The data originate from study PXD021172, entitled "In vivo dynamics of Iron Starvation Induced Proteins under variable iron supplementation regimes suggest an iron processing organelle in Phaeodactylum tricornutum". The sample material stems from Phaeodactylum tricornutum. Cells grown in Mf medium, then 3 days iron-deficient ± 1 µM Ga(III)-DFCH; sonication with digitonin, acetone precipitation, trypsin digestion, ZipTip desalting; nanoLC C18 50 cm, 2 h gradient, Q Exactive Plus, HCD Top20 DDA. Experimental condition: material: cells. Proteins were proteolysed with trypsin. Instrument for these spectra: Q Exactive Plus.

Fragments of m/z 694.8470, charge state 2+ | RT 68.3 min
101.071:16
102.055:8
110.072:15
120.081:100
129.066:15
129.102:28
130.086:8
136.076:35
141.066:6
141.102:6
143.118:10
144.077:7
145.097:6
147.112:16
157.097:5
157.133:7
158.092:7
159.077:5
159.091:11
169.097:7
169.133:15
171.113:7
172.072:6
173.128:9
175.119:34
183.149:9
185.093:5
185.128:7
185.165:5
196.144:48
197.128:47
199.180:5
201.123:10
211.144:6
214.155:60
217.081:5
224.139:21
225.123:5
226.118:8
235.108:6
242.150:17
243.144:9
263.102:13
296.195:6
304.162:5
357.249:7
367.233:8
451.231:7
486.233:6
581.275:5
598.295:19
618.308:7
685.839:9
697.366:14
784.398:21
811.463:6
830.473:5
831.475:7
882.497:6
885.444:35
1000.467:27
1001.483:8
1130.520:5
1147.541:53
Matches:
* QIFDTSVFFER [0.99]
Modified residues: none
Chemical formula: C65H93N15O19
Theoretical neutral mass: 1387.6772 Da
Error: +1.6 ppm
Bonds covered: 9 of 10
Order taken from the database: Q1-I2
Ions assigned:
  175.12 y1 +R
  304.16 y2 +E
  451.23 y3 +F
  598.30 y4 +F
  697.37 y5 +V
  784.40 y6 +S
  885.44 y7 +T
  1000.47 y8 +D
  1147.54 y9 +F
  242.15 b2 +QI
  158.09 y1-NH3
  581.28 y4-NH3
  1130.52 y9-NH3
  224.14 b2-H2O
  225.12 b2-NH3
  486.23 b4-H2O
  101.07 a1
  214.16 a2
  685.84 prec-H2O²⁺
  217.08 internal-DT
  235.11 internal-FD-CO
  263.10 internal-FD
  102.06 imm(E)
  120.08 imm(F)